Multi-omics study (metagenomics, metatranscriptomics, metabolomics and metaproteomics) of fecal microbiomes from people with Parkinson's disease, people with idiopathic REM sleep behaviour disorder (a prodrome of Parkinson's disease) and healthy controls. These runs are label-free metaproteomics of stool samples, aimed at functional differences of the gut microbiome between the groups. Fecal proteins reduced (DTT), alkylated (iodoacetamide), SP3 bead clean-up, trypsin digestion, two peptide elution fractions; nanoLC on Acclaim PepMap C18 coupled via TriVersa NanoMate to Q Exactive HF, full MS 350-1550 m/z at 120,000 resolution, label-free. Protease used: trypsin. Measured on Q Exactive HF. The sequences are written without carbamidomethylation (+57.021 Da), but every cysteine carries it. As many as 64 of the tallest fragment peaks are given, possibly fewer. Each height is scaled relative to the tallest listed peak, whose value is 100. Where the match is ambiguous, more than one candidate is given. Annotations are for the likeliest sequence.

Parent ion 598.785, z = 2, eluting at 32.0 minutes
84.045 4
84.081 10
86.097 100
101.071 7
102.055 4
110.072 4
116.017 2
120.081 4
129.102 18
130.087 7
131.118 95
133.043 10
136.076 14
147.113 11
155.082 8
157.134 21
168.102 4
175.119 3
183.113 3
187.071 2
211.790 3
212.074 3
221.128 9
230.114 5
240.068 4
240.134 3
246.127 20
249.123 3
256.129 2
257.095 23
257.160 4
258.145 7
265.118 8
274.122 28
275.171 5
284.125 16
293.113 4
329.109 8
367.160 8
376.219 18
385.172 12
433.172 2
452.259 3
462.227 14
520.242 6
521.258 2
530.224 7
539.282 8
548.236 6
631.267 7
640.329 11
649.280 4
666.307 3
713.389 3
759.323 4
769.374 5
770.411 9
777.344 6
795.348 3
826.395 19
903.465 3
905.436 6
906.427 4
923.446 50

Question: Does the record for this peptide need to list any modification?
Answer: The answer is no.

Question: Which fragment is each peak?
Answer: y1 147.113 | y2 275.171 | y3 376.219 | y4 539.282 | y5 640.329 | y6 769.374 | y7 826.395 | y8 923.446 | y8^2+ 462.227 | b2 274.122 | y1-H2O 129.102 | y1-NH3 130.087 | y2-H2O 257.160 | y2-NH3 258.145 | y8-H2O 905.436 | y8-NH3 906.427 | a2 246.127 | int PG 155.082 | int GE 187.071 | int TQ 230.114 | int TY 265.118 | int PGE 284.125 | int PGET 385.172 | int PGETY 548.236 | int PGETYT 649.280 | Imm-E-H2O 84.045 | Imm-K-NH3 84.081 | Imm-L/I 86.097 | Imm-Q 101.071 | Imm-E 102.055 | Imm-C(cam) 133.043 | Imm-Y 136.076

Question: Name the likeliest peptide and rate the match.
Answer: LCPGETYTQK
Probability: 99%
Also possible: -